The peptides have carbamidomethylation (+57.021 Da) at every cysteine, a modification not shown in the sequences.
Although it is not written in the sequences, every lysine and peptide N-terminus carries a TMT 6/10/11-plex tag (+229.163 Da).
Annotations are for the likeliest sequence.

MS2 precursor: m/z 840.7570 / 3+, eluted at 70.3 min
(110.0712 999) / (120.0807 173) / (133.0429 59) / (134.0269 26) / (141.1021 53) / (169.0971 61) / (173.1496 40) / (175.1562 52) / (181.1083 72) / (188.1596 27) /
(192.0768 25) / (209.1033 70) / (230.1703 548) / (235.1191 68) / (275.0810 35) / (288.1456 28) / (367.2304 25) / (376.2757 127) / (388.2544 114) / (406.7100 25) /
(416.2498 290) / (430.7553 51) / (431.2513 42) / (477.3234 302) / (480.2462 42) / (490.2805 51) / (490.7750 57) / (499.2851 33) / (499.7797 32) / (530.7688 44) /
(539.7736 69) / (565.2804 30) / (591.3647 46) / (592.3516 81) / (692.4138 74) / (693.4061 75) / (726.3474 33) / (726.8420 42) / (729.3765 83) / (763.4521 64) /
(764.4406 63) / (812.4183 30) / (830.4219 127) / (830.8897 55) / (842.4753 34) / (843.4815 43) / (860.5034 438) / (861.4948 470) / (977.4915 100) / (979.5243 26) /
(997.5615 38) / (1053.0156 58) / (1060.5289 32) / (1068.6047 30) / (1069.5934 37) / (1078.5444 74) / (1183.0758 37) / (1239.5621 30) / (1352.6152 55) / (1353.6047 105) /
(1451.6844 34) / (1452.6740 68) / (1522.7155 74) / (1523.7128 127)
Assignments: 376.2757 y(1) +K, 477.3234 y(2) +T, 591.3647 y(3) +N, 692.4138 y(4) +T, 763.4521 y(5) +A, 860.5034 y(6) +P, 430.7553 y(6)++, 997.5615 y(7) +H, 499.2851 y(7)++, 1068.6047 y(8) +A, 1053.0156 y(17)++, 416.2498 b(1) +W, 729.3765 b(4) +PSE, 830.4219 b(5) +T, 977.4915 b(6) +F, 1078.5444 b(7) +T, 1353.6047 b(9) +CN[Deamidated], 1452.6740 b(10) +V, 1523.7128 b(11) +A, 830.8897 b(12)++ +H, 843.4815 y(6)-NH3, 490.2805 y(7)-H2O++, 490.7750 y(7)-NH3++, 812.4183 b(5)-H2O, 1060.5289 b(7)-H2O, 388.2544 a(1), 141.1021 int(PA-CO), 169.0971 int(PA), 181.1083 int(AH-CO), 209.1033 int(AH), 235.1191 int(HP), 110.0712 immonium H, 120.0807 immonium F, 133.0429 immonium C(cam), 230.1703 intact tag
Call: WPSETFTCN[Deamidated]VAHPATNTK - 0.85
PTMs: deamidation on N9 | Precursor mass error: -1.1 ppm | Matched intensity: 74% | Bonds covered: 14 of 17 | Measured neutral mass: 2519.249 Da

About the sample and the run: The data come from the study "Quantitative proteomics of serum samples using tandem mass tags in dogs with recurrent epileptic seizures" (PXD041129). In terms of species, the sample is from Canis lupus. Digestion of the proteins employed trypsin. The data come from Q Exactive.